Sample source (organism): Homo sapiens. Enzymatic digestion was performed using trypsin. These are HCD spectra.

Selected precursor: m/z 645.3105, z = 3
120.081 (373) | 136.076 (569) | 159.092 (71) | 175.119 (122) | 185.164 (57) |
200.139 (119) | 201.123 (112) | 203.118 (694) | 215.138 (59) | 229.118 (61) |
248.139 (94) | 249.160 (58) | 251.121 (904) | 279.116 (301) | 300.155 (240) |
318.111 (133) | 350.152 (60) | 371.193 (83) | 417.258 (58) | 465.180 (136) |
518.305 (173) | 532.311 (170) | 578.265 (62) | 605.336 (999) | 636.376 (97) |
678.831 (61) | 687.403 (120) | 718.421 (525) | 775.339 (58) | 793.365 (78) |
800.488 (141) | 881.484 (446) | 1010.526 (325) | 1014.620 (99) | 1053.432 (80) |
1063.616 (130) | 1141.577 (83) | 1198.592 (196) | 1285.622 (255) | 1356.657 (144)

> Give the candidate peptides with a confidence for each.
FMADIASGMEYLSTK(+114.04)R [0.99]

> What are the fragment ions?
175.12 = y1; 417.26 = y2; 518.31 = y3; 605.34 = y4; 718.42 = y5; 881.48 = y6; 1010.53 = y7; 1141.58 = y8; 1198.59 = y9; 1285.62 = y10; 1356.66 = y11; 678.83 = y11++; 279.12 = b2; 350.15 = b3; 465.18 = b4; 578.27 = b5; 1053.43 = b10; 775.34 = b8-H2O; 251.12 = a2; 201.12 = LS internal; 229.12 = DI internal; 300.16 = ADI internal; 318.11 = MAD internal; 371.19 = ADIA internal; 120.08 = imm. F; 136.08 = imm. Y

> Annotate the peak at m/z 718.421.
That peak, m/z 718.421, is y5: the last 5 residues (LSTKR), charge 1+.

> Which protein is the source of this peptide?
Tyrosine-protein kinase receptor UFO (AXL, P30530), residues 652 to 667.

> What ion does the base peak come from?
The peak at m/z 605.336 is assigned to y4, which represents the last 4 residues (STKR), charge 1+.